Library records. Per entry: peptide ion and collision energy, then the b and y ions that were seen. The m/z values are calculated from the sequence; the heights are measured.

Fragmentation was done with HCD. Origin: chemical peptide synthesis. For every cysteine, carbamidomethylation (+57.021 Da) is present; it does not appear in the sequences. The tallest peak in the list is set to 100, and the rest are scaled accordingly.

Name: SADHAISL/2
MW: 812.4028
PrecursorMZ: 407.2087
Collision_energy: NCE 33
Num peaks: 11
110.071 13 immonium H
132.102 61 y1
159.076 6 b2
219.134 47 y2
241.603 2 b5^2+
274.103 1 b3
411.162 41 b4
482.199 100 b5
595.283 26 b6
655.341 2 y6
682.315 10 b7

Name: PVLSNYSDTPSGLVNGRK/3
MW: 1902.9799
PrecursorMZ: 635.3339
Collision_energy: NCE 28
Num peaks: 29
147.113 8 y1
197.128 31 b2
310.213 10 b3
360.235 4 y3
372.230 2 y7^2+
397.245 4 b4
415.746 2 y8^2+
464.272 37 y9^2+
474.278 12 y4
511.287 6 b5
514.796 16 y10^2+
573.347 14 y5
615.826 16 y12^2+
674.351 8 b6
686.431 2 y6
697.357 6 y13^2+
743.452 10 y7
754.379 20 y14^2+
761.383 4 b7
797.895 49 y15^2+
830.484 12 y8
854.437 100 y16^2+
876.410 16 b8
903.971 14 y17^2+
927.537 37 y9
977.457 12 b9
1028.585 8 y10
1143.612 2 y11
1230.644 4 y12

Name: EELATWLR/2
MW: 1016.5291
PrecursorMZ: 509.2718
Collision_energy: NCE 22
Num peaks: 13
175.119 12 y1
259.092 30 b2
288.169 2 y4^2+
288.203 21 y2
323.687 3 y5^2+
372.177 8 b3
380.229 15 y6^2+
443.214 3 b4
474.282 55 y3
575.330 100 y4
646.367 72 y5
759.451 45 y6
888.494 1 y7

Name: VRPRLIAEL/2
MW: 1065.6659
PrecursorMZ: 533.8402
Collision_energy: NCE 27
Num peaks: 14
132.102 16 y1
255.169 4 b4^2+
256.177 35 b2
261.145 7 y2
311.711 4 b5^2+
332.182 5 y3
368.253 9 b6^2+
403.772 13 b7^2+
406.255 3 y7^2+
468.293 100 b8^2+
484.306 7 y8^2+
509.331 4 b4
558.350 3 y5
811.504 99 y7

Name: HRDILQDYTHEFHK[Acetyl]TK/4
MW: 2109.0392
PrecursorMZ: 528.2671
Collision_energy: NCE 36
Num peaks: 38
147.113 33 y1
147.587 5 b2^2+
205.101 80 b3^2+
248.160 33 y2
261.643 54 b4^2+
278.166 12 y4^2+
294.167 7 b2
318.185 28 b5^2+
351.700 12 y5^2+
382.214 27 b6^2+
409.194 100 b3
418.266 53 y3
427.211 5 b10^3+
439.728 56 b7^2+
470.225 4 b11^3+
484.751 44 y7^2+
522.278 87 b4
535.275 17 y8^2+
555.325 38 y4
564.934 3 b13^3+
571.783 9 b9^2+
616.807 20 y9^2+
635.362 53 b5
640.313 4 b10^2+
658.334 4 y15^3+
674.320 27 y10^2+
702.393 36 y5
704.834 19 b11^2+
738.349 10 y11^2+
763.421 5 b6
778.368 3 b12^2+
794.891 3 y12^2+
831.436 33 y6
846.898 4 b13^2+
878.448 29 b7
968.495 16 y7
1069.542 4 y8
1142.559 5 b9

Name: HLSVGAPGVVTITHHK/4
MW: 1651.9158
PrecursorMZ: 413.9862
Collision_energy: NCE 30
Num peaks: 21
147.113 24 y1
211.119 3 y3^2+
251.150 51 b2
284.172 43 y2
338.182 20 b3
363.545 55 y10^3+
368.709 5 y6^2+
418.243 11 y7^2+
421.231 20 y3
437.251 11 b4
494.272 100 b5
496.288 29 y9^2+
522.278 41 y4
544.814 48 y10^2+
565.309 41 b6
635.362 18 y5
658.378 6 y13^2+
662.362 7 b7
736.410 44 y6
835.478 34 y7
991.568 12 y9

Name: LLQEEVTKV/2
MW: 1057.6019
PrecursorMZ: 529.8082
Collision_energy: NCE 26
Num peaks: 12
118.086 9 y1
227.175 46 b2
246.181 18 y2
347.229 7 y3
355.234 10 b3
416.724 25 y7^2+
471.269 8 b8^2+
473.266 11 y8^2+
704.383 25 y6
813.435 9 b7
832.441 100 y7
945.525 21 y8

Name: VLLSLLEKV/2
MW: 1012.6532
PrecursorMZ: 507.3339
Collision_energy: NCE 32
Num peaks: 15
118.086 12 y1
213.160 70 b2
246.181 36 y2
326.244 5 b3
375.224 16 y3
401.258 2 y7^2+
413.276 3 b4
448.794 2 b8^2+
488.308 15 y4
526.360 2 b5
601.392 13 y5
688.424 54 y6
801.508 100 y7
896.582 2 b8
914.592 24 y8

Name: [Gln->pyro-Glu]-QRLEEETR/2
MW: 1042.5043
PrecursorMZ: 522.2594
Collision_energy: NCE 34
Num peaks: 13
175.119 30 y1
268.140 27 b2
276.167 100 y2
381.224 3 b3
388.693 2 y6^2+
405.209 18 y3
510.267 16 b4
534.252 30 y4
639.310 26 b5
663.294 25 y5
768.352 72 b6
776.378 35 y6
869.400 9 b7